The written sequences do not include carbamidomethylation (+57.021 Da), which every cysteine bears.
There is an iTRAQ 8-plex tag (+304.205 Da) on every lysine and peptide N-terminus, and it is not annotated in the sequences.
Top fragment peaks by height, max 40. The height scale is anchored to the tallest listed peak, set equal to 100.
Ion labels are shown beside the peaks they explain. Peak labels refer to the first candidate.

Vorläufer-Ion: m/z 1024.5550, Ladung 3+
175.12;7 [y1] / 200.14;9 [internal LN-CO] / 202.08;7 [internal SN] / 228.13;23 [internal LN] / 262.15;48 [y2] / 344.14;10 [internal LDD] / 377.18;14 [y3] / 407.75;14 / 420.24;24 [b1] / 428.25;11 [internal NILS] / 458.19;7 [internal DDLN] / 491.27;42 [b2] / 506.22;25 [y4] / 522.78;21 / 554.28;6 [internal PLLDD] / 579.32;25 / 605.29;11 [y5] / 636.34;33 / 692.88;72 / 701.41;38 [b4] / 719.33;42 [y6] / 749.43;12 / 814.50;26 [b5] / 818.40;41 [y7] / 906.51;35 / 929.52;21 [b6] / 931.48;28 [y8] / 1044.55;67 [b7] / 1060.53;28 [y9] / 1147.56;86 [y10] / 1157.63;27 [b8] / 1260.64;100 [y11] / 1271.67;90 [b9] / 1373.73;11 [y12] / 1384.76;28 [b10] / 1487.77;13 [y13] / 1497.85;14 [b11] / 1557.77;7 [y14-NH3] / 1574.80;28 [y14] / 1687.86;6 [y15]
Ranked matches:
#1 DAPLLDDLNILSNILSEIVNVEDSR | 0.99
Error: +3.0 ppm | Neutral mass: 3070.643 Da

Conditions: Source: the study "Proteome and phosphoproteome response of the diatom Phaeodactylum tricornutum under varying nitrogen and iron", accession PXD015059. Sample organism: Phaeodactylum tricornutum. The sample: material: cells. Protease used: trypsin. The measurements were made on LTQ Orbitrap Velos.